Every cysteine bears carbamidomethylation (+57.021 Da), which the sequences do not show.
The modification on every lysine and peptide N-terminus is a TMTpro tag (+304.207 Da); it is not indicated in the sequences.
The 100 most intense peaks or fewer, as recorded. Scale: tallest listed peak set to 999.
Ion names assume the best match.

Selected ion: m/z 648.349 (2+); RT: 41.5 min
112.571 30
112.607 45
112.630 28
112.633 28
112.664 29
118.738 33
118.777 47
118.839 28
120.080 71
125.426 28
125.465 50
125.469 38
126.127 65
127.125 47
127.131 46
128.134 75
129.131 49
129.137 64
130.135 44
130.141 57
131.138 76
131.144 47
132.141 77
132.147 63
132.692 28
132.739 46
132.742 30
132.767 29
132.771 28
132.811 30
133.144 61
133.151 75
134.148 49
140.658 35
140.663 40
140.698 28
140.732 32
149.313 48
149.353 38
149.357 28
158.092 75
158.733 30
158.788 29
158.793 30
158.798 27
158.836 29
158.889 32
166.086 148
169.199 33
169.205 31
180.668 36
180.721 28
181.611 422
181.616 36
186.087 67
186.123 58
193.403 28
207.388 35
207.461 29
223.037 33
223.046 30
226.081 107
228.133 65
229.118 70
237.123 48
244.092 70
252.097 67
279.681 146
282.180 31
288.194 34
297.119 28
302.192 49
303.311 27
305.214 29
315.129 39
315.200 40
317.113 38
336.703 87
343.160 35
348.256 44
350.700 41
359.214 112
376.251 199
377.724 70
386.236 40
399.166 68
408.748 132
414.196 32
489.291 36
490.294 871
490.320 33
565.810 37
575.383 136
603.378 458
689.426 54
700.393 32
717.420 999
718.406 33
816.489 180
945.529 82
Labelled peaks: Imm-F = 120.080, reporter ion = 126.127, reporter ion = 127.125, reporter ion = 127.131, reporter ion = 128.134, reporter ion = 129.131, reporter ion = 129.137, reporter ion = 130.135, reporter ion = 130.141, reporter ion = 131.138, reporter ion = 131.144, reporter ion = 132.141, reporter ion = 132.147, reporter ion = 133.144, reporter ion = 133.151, reporter ion = 134.148, internal-NA-28 = 158.092, y1 = 166.086, internal-NA = 186.087, internal-EN-18 = 226.081, internal-NI = 228.133, internal-VE = 229.118, y2 = 237.123, internal-EN = 244.092, internal-ENA-18 = 297.119, tag ion = 305.214, internal-ENA = 315.129, internal-NVE = 343.160, a1 = 348.256, b1 = 376.251, internal-VENA = 414.196, b2 = 490.294, a3 = 575.383, b3 = 603.378, a4 = 689.426, b4-17 = 700.393, b4 = 717.420, b5 = 816.489, b6 = 945.529
Putative peptide: ANINVENAF (99%)
Calculated mass: 1294.6842 Da
Backbone bonds with an ion: 8 of 8
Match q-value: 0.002
Source protein: Ras-related protein Rab-8A (RAB8A, P61006)
Location: 154-162
Organism: Homo sapiens
Neutral mass: 1294.683 Da
Peptide ends: one end was not made by the enzyme

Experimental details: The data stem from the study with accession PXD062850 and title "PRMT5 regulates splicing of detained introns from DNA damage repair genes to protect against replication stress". The sample was taken from Homo sapiens. Sample details: material: Merkel cell carcinoma cells. The digest was prepared with trypsin. For these measurements the instrument was Orbitrap Eclipse and fragmentation was done by HCD.